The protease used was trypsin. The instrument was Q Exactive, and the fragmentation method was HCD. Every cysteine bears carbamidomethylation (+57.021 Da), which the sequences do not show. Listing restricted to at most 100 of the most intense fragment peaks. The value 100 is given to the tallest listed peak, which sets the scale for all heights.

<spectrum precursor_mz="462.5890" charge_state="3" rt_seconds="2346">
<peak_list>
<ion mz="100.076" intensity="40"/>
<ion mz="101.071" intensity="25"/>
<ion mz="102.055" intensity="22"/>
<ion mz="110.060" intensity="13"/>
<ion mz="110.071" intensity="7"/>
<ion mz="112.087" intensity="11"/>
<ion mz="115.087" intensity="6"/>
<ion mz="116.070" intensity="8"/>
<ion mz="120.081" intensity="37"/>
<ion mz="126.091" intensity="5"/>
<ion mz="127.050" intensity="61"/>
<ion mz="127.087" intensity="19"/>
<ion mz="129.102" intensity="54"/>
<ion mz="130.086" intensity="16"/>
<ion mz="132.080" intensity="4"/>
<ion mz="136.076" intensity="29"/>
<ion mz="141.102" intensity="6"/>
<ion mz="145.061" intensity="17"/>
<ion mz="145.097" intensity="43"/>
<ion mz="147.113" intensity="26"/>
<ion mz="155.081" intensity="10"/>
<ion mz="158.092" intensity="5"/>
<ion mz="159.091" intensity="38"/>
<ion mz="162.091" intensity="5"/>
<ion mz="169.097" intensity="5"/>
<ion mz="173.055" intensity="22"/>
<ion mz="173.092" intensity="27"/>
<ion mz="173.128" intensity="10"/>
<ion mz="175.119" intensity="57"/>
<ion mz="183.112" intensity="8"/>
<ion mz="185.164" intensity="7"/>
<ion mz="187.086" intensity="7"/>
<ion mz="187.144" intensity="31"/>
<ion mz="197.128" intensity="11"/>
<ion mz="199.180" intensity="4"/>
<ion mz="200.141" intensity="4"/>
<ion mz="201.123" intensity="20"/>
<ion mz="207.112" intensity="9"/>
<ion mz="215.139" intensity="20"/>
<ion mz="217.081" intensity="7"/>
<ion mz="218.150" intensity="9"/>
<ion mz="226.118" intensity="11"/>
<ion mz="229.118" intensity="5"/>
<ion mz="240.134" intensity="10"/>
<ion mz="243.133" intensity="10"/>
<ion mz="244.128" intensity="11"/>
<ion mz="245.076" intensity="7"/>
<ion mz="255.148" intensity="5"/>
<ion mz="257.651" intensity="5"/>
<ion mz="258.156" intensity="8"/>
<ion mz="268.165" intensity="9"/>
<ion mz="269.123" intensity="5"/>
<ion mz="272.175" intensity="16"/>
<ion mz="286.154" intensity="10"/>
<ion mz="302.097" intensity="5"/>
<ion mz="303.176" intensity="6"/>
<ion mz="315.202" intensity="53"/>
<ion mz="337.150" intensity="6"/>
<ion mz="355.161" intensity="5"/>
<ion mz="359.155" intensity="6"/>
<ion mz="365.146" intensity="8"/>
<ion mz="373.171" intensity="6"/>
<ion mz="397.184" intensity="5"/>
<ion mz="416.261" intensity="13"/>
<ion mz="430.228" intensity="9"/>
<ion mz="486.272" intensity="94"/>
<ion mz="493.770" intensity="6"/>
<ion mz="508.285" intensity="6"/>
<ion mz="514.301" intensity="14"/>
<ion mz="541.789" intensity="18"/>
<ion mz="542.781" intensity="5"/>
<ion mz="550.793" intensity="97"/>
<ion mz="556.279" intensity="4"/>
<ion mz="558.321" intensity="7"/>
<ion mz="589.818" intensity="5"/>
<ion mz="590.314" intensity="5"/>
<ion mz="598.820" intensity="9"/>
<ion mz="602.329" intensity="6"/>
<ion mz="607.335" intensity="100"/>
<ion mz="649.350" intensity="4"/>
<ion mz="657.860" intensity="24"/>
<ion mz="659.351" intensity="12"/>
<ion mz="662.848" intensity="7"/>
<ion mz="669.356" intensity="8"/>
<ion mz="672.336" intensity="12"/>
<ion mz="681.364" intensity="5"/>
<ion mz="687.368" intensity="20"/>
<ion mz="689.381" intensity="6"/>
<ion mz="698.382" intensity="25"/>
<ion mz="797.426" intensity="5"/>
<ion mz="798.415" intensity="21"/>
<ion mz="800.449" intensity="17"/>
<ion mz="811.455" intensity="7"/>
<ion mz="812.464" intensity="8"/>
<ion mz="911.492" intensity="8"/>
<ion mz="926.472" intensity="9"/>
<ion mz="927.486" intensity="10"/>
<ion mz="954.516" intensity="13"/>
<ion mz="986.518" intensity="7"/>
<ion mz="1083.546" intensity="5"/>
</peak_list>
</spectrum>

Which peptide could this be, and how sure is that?
  ATLEGVRNELQR: 0.99

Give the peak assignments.
y10 2+ = 607.34, y9 2+ = 550.79, y8 2+ = 486.27, y1 = 175.12, a2 = 145.10, b2 = 173.09, Q immonium = 101.07, y11 2+ = 657.86, E immonium = 102.06, y6-NH3 = 798.42, y9-H2O 2+ = 541.79, y3 = 416.26, y8-NH3 = 954.52, y5 = 659.35, R-NH3 immonium = 112.09, b2-H2O = 155.08, y2-NH3 = 286.15, b3-H2O = 268.17, y10-NH3 2+ = 598.82, y2 = 303.18, y1-NH3 = 158.09, y9-NH3 = 1083.55, y11-NH3 2+ = 649.35

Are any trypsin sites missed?
Yes: after R7 (1 in all).

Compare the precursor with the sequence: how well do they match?
The deviation from the calculated m/z of 462.5880 is +2.1 ppm.